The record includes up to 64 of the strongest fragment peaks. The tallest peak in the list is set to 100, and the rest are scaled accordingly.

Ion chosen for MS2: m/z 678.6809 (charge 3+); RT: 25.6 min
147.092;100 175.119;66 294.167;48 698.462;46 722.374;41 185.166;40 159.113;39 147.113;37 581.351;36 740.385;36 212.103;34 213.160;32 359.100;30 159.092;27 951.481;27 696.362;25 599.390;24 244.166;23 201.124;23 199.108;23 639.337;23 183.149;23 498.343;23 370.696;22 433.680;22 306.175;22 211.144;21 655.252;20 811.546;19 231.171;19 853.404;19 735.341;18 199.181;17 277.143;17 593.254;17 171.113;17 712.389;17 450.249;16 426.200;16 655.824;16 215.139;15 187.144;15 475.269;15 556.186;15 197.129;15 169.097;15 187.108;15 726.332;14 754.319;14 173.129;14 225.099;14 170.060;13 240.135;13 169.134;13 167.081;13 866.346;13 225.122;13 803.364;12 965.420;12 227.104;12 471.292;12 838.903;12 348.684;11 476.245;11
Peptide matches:
- HRPTFTPNVDMGDHVVIV | 0.90
Formula: C90H140N26O26S
Error: +2.7 ppm
Matched intensity: 22%
Protein match: Large ribosomal subunit protein uL13 (rplM, A0A0K2GC42)
Location: 40-57
Neutral mass: 2033.021 Da
Peptide ends: one end was not made by the enzyme
Residues whose order the peaks leave open: H1-R2, P3-F5, P7-N8, V9-H14, I17-V18
Fragment matches:
231.17: y2
294.17: b2
639.34: b5
740.39: b6
370.70: b6(2+)
951.48: b8
476.25: b8(2+)
803.36: b14(2+)
213.16: y2-18
277.14: b2-17
187.11: b3-18(2+)
722.37: b6-18
712.39: a6

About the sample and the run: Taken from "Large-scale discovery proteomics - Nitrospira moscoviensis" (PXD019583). This one is from Nitrospira moscoviensis. The sample: strain: M-1; genome: NZ_CP011801.1; material: cells; medium: NOB mineral salts medium with nitrite; setting: membrane bioreactor, steady state; extract: membrane protein fraction (DDM solubilised). Proteins were cut into peptides with trypsin. The mass spectrometer used for acquisition was Q Exactive.